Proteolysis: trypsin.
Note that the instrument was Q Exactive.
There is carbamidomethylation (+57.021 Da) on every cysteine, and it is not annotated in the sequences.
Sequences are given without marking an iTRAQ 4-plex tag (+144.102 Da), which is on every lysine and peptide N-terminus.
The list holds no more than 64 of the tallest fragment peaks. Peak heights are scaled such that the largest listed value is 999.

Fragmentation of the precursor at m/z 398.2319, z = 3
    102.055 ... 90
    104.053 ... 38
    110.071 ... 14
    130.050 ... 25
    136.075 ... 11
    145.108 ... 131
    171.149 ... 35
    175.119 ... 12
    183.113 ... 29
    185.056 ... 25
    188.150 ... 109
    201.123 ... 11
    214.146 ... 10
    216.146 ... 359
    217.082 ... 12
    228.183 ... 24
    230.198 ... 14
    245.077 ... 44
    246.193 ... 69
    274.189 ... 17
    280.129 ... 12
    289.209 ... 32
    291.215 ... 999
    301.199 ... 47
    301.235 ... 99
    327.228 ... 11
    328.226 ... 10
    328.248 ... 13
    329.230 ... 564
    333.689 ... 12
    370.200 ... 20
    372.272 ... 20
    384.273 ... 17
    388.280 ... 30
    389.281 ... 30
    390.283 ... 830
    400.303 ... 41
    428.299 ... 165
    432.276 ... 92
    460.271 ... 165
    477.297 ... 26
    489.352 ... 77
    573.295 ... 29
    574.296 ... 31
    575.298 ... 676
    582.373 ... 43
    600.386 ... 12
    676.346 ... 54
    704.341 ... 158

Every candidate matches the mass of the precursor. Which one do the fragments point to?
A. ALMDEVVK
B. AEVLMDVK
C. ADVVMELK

Best fit: A

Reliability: very strong, 99%
Ion assignments:
ion	m/z
y1	291.22
y2	390.28
b4	575.30
b2	329.23
b1	216.15
b3	460.27
b5	704.34
tag ion	145.11
a1	188.15
a2	301.24
a3	432.28
Imm-E	102.06
y3	489.35
a5	676.35
int. DE	245.08
Imm-M	104.05
y2-H2O	372.27
y1-NH3	274.19
int. DE-CO	217.08
y4-H2O	600.39